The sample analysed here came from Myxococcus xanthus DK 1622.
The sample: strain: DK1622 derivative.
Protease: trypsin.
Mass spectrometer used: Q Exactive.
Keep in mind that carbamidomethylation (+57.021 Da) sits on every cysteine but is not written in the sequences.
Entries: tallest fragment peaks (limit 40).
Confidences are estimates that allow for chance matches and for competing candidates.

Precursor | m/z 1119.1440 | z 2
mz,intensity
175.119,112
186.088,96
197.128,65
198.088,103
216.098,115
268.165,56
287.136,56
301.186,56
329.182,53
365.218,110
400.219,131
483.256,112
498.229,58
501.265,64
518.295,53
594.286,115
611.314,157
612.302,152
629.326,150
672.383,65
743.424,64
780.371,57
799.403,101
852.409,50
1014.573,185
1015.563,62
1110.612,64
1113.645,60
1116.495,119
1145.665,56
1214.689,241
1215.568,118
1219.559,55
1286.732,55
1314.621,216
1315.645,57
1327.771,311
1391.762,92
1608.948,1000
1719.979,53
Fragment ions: 365.218 y3 +FAK; 672.383 y6 +HAV; 743.424 y7 +A; 1014.573 y10 +SLA; 1113.645 y11 +V; 1214.689 y12 +T; 1327.771 y13 +L; 1608.948 y16 +PAI; 400.219 b4; 501.265 b5 +T; 629.326 b6 +Q; 518.295 y5-NH3; 1719.979 y17-NH3; 197.128 b2-H2O; 268.165 b3-H2O; 483.256 b5-H2O; 611.314 b6-H2O; 612.302 b6-NH3; 186.088 int. AN; 198.088 int. NT-H2O; 216.098 int. NT; 287.136 int. TAN
Proposed peptide: LTANTQPAILTVSLAAHAVFAK
Confidence: 90%
Molecular formula: C102H169N27O29; Theoretical neutral mass: 2236.2580 Da; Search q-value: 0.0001; Order taken from the database: L1-N4, P7-I9, S13-A15, H17-V19, F20-K22